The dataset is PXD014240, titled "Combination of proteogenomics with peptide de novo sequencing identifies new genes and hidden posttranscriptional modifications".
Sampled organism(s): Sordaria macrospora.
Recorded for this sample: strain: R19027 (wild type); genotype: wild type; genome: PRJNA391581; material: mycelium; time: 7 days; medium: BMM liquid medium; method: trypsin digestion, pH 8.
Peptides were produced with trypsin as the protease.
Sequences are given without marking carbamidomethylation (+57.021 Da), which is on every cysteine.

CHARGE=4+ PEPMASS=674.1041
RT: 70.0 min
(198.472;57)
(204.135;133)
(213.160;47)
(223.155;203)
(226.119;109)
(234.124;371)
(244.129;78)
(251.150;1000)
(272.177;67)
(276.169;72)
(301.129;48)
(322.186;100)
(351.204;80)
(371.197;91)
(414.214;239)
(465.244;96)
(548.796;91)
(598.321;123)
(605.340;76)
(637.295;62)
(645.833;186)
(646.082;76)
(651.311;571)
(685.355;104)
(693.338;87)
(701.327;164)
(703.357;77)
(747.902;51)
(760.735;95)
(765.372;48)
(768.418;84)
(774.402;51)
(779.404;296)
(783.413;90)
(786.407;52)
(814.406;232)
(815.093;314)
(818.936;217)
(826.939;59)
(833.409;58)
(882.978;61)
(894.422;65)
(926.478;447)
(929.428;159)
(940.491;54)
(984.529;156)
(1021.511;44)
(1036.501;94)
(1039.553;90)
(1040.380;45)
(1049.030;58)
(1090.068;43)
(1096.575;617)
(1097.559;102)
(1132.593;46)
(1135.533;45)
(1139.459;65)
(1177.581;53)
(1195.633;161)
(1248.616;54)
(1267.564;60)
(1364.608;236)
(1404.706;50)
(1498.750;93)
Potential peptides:
  LHYTEGIDKAAEGLVGIFKGENFGK (secure, 99%)
PTMs: none; Elemental formula: C123H189N31O37; Monoisotopic mass: 2692.3861 Da; Precursor mass error: +0.5 ppm; Intensity explained: 72%; Bond coverage: 20 of 24; Precursor neutral mass: 2692.387 Da; Stretches of unproven order: E5-G6, E12-G13, G20-E21, G24-K25
Fragment matches:
(198.472;57) (unassigned)
(204.135;133) (y2)
(213.160;47) (LV internal)
(223.155;203) (a2)
(226.119;109) (unassigned)
(234.124;371) (unassigned)
(244.129;78) (DK internal)
(251.150;1000) (b2)
(272.177;67) (unassigned)
(276.169;72) (FK internal)
(301.129;48) (HY internal)
(322.186;100) (unassigned)
(351.204;80) (y3)
(371.197;91) (unassigned)
(414.214;239) (b3)
(465.244;96) (y4)
(548.796;91) (y10^2+)
(598.321;123) (y11^2+)
(605.340;76) (unassigned)
(637.295;62) (unassigned)
(645.833;186) (y24^4+)
(646.082;76) (y24^4+ iso1)
(651.311;571) (y6)
(685.355;104) (unassigned)
(693.338;87) (b13^2+)
(701.327;164) (b6)
(703.357;77) (unassigned)
(747.902;51) (y14^2+)
(760.735;95) (y22^3+)
(765.372;48) (unassigned)
(768.418;84) (unassigned)
(774.402;51) (y15-H2O^2+)
(779.404;296) (y7)
(783.413;90) (y15^2+)
(786.407;52) (a7)
(814.406;232) (b7)
(815.093;314) (y23^3+)
(818.936;217) (y16^2+)
(826.939;59) (unassigned)
(833.409;58) (unassigned)
(882.978;61) (y17^2+)
(894.422;65) (unassigned)
(926.478;447) (y8)
(929.428;159) (b8)
(940.491;54) (y18^2+)
(984.529;156) (unassigned)
(1021.511;44) (unassigned)
(1036.501;94) (unassigned)
(1039.553;90) (y9)
(1040.380;45) (unassigned)
(1049.030;58) (unassigned)
(1090.068;43) (y21^2+)
(1096.575;617) (y10)
(1097.559;102) (unassigned)
(1132.593;46) (unassigned)
(1135.533;45) (unassigned)
(1139.459;65) (unassigned)
(1177.581;53) (unassigned)
(1195.633;161) (y11)
(1248.616;54) (unassigned)
(1267.564;60) (unassigned)
(1364.608;236) (unassigned)
(1404.706;50) (unassigned)
(1498.750;93) (b14)